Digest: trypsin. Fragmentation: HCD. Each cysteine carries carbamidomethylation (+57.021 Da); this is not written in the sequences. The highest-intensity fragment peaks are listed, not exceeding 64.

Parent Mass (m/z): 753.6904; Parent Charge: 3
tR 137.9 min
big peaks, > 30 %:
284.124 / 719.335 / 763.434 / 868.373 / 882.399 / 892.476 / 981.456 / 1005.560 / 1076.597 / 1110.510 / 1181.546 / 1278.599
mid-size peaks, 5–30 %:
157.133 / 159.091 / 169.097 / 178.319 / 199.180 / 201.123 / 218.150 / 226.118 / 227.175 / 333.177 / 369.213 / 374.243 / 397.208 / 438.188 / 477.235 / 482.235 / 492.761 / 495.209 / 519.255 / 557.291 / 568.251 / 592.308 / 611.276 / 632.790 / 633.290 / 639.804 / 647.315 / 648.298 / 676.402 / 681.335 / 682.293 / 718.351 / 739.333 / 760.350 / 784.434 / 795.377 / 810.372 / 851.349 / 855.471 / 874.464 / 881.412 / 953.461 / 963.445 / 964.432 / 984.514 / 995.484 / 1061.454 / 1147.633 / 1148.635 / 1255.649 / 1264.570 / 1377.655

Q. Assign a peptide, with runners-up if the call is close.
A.
#1 WNHGPFEIPADIYAEWDAK (very strong, 99%)

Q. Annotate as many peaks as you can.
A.
| m/z | ion |
|---|---|
| 159.091 | immonium W |
| 169.097 | PA internal |
| 201.123 | y2-NH3 |
| 218.150 | y2 |
| 284.124 | PAD internal |
| 333.177 | y3 |
| 397.208 | IPAD internal |
| 438.188 | b3 |
| 477.235 | IYAE internal |
| 495.209 | b4 |
| 519.255 | y4 |
| 632.790 | b11 2+ |
| 633.290 | b11 2+ isotope |
| 639.804 | y11 2+ |
| 648.298 | y5 |
| 719.335 | y6 |
| 739.333 | b6 |
| 851.349 | b7-NH3 |
| 868.373 | b7 |
| 882.399 | y7 |
| 953.461 | a8 |
| 963.445 | b8-H2O |
| 964.432 | b8-NH3 |
| 981.456 | b8 |
| 995.484 | y8 |
| 1110.510 | y9 |
| 1181.546 | y10 |
| 1264.570 | b11 |
| 1278.599 | y11 |
| 1377.655 | b12 |
Looks chimeric with: LLFPQNAAEQAALESPTFAIK (3+), giving b2 227.175, b3 374.243, y6 676.402, y7 763.434, b7 784.434, b8 855.471, y8 892.476, b9 984.514, y9 1005.560, y10 1076.597, y11 1147.633